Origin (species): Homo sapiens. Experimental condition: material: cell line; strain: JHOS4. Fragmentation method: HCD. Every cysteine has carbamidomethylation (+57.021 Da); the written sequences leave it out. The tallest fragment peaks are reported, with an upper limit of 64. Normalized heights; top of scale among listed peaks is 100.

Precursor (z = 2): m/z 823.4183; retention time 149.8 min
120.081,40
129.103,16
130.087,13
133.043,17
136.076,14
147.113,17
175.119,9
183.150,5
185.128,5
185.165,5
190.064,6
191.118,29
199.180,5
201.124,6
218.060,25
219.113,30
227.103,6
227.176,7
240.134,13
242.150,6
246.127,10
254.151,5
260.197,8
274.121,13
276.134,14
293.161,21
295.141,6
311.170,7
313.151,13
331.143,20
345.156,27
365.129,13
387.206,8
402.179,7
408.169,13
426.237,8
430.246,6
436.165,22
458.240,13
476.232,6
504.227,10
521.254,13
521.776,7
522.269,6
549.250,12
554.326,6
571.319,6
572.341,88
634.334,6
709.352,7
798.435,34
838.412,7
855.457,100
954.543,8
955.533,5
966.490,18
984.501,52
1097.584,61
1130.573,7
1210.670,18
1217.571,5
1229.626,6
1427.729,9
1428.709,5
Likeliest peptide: AFGCILEGPEPSQLK
Confidence in the match: 0.99
Mods: only the fixed ones; Precursor mass error: +2.4 ppm; Matched intensity: 77%; Protein: Importin subunit beta-1 (KPNB1, Q14974); Neutral mass: 1644.822 Da; Order not fixed by the main ion series: A1-F2, P9-E10, P11-Q13
Labelled peaks:
120.081,40 imm(F)
129.103,16 y1-H2O
130.087,13 y1-NH3
133.043,17 imm(C(cam))
136.076,14 none
147.113,17 y1
175.119,9 none
183.150,5 none
185.128,5 none
185.165,5 none
190.064,6 internal-GC-CO
191.118,29 a2
199.180,5 internal-IL-CO
201.124,6 none
218.060,25 internal-GC
219.113,30 b2
227.103,6 internal-PE
227.176,7 internal-IL
240.134,13 none
242.150,6 internal-QL
246.127,10 internal-CI-CO
254.151,5 none
260.197,8 y2
274.121,13 internal-CI
276.134,14 b3
293.161,21 none
295.141,6 internal-PSQ-H2O
311.170,7 none
313.151,13 internal-PSQ
331.143,20 internal-GCI
345.156,27 none
365.129,13 internal-FGC
387.206,8 internal-CIL
402.179,7 none
408.169,13 a4
426.237,8 internal-PSQL
430.246,6 none
436.165,22 b4
458.240,13 none
476.232,6 none
504.227,10 none
521.254,13 a5
521.776,7 none
522.269,6 none
549.250,12 b5
554.326,6 y5-H2O
571.319,6 none
572.341,88 y5
634.334,6 none
709.352,7 none
798.435,34 y7
838.412,7 none
855.457,100 y8
954.543,8 none
955.533,5 none
966.490,18 y9-H2O
984.501,52 y9
1097.584,61 y10
1130.573,7 none
1210.670,18 y11
1217.571,5 none
1229.626,6 none
1427.729,9 y13
1428.709,5 none